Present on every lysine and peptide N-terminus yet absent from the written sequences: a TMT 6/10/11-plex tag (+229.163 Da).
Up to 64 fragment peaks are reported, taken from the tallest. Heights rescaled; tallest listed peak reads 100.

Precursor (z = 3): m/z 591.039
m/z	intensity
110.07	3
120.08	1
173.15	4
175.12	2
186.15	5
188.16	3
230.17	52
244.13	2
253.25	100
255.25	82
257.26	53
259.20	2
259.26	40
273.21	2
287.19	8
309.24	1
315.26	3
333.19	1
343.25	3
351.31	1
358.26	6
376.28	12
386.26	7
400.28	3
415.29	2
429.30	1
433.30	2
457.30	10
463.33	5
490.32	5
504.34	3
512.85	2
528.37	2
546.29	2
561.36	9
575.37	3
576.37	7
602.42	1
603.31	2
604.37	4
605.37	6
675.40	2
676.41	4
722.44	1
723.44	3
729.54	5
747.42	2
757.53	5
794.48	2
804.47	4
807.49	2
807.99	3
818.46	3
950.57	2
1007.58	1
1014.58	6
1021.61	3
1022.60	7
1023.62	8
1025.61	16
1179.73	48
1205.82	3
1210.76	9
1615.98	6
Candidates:
1) LGKPVAADAGGK (good)
Molecular formula: C71[13C]12H142N17[15N]3O21
Monoisotopic mass: 1770.0972 Da
Explained intensity: 21%
Bond coverage: 9 of 11
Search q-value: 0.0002
Source protein: Dynamin-related protein 5A (KIW84_070718, A0A9D4ZTY5)
Position in protein: 320-331
Stretches of unproven order: P4-V5, A7-D8
Fragment annotation:
110.07	3	?
120.08	1	?
173.15	4	?
175.12	2	?
186.15	5	?
188.16	3	?
230.17	52	whole tag
244.13	2	?
253.25	100	?
255.25	82	?
257.26	53	?
259.20	2	?
259.26	40	?
273.21	2	?
287.19	8	?
309.24	1	?
315.26	3	a_1
333.19	1	?
343.25	3	b_1
351.31	1	?
358.26	6	y_1-H2O
376.28	12	y_1
386.26	7	?
400.28	3	b_2
415.29	2	y_2-H2O
429.30	1	?
433.30	2	y_2
457.30	10	?
463.33	5	?
490.32	5	y_3
504.34	3	b_6-NH3²⁺
512.85	2	b_6²⁺
528.37	2	?
546.29	2	?
561.36	9	y_4
575.37	3	?
576.37	7	?
602.42	1	?
603.31	2	?
604.37	4	?
605.37	6	?
675.40	2	?
676.41	4	?
722.44	1	?
723.44	3	?
729.54	5	a_3
747.42	2	y_6
757.53	5	b_3
794.48	2	?
804.47	4	?
807.49	2	?
807.99	3	?
818.46	3	y_7
950.57	2	?
1007.58	1	?
1014.58	6	y_9
1021.61	3	?
1022.60	7	?
1023.62	8	?
1025.61	16	?
1179.73	48	?
1205.82	3	?
1210.76	9	b_8
1615.98	6	?

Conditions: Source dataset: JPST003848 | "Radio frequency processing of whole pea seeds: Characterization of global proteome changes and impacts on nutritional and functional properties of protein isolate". Species: Lathyrus oleraceus subsp. oleraceus. Protein isolate from pea seeds, TMT labelling, fractionation into 8 fractions per plex, LC-MS/MS on Q Exactive. Conditions of this sample: material: seed protein isolate. Enzyme: trypsin. Data acquired on Q Exactive.